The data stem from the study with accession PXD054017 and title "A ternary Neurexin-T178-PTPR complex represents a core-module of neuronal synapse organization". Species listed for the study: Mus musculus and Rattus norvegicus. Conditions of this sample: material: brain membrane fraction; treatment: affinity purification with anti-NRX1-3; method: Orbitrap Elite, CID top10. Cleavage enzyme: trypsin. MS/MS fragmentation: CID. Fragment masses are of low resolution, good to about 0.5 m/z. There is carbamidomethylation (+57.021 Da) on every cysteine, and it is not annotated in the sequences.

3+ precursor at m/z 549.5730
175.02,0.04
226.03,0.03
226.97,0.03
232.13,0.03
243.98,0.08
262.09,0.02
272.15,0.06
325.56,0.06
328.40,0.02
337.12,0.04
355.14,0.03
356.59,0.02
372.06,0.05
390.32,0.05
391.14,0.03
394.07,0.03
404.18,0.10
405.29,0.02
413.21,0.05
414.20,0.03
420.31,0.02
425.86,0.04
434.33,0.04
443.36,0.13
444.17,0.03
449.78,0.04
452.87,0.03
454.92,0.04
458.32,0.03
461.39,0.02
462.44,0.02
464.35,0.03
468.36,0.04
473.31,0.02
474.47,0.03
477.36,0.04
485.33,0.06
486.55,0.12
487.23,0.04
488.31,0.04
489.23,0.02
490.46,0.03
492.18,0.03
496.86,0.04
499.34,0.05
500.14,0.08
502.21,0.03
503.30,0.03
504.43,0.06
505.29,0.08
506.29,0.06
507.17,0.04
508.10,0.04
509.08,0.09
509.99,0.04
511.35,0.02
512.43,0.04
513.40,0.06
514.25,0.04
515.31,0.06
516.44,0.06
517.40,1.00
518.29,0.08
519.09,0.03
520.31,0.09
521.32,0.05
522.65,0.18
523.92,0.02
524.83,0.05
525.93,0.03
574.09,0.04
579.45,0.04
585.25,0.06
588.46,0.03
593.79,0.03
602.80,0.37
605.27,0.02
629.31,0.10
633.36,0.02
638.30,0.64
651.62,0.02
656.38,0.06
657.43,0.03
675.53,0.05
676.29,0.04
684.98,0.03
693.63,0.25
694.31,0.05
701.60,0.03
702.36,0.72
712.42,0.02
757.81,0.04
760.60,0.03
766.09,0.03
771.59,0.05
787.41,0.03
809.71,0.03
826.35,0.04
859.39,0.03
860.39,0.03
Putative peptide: DQQAMTGQMAGDHTR, 99%
Modified residues: none
Elemental formula: C63H103N23O25S2
Share of listed intensity explained: 39%
Backbone bonds with an ion: 8 of 14
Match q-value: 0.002
Observed mass: 1645.697 Da
Labelled peaks:
  413.21 y3
  585.25 y5
  656.38 y6
  787.41 y7
  486.55 y9^2
  602.80 y11^2
  638.30 y12^2
  702.36 y13^2
  443.36 b4
  629.31 y12-18^2
  522.65 b10-18^2
  693.63 y13-18^2 or y13-17^2
  444.17 b4 M+1
  657.43 y6 M+1